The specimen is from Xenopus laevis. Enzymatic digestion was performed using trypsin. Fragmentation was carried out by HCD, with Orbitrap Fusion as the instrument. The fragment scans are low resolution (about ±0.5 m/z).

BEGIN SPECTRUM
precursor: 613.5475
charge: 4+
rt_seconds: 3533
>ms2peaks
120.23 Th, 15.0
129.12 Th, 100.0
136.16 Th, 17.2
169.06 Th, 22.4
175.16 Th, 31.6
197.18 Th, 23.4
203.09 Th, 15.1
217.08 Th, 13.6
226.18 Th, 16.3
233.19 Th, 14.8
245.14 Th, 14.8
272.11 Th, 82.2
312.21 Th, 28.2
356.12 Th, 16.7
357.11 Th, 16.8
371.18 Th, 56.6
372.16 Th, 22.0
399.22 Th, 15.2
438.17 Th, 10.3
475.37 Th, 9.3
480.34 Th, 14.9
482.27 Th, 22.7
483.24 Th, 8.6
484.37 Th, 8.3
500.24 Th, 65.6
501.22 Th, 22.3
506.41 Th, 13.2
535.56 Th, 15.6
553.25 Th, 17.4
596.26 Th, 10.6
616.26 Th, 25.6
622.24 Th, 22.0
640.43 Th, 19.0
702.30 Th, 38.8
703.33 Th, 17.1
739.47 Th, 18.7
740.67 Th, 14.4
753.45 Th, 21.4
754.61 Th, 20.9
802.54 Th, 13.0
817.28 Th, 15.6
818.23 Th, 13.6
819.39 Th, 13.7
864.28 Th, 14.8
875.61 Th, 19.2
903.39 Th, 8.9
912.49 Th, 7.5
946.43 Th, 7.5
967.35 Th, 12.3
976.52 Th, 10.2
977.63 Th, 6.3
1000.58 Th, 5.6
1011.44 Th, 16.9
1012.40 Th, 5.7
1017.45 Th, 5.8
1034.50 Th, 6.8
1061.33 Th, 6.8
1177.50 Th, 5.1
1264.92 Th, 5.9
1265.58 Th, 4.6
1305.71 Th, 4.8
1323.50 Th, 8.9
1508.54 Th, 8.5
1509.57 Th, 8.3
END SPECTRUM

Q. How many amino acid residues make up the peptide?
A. Residues: 21.

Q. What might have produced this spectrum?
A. KLPVDSVFNKFDDEDSDEVPR (confidence 99%)

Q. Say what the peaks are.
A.
y(1): 175.16
y(2): 272.11
y(3): 371.18
y(4): 500.24
y(6): 702.30
y(7): 817.28
y(8): 946.43
y(9): 1061.33
y(11): 1323.50
b(4): 438.17
b(5): 553.25
b(6): 640.43
b(7): 739.47
b(9): 1000.58
b(13) 2+: 753.45
b(15) 2+: 875.61
b(17) 2+: 976.52
y(4)-H2O: 482.27
b(6)-H2O: 622.24
y(4) isotope: 501.22
y(6) isotope: 703.33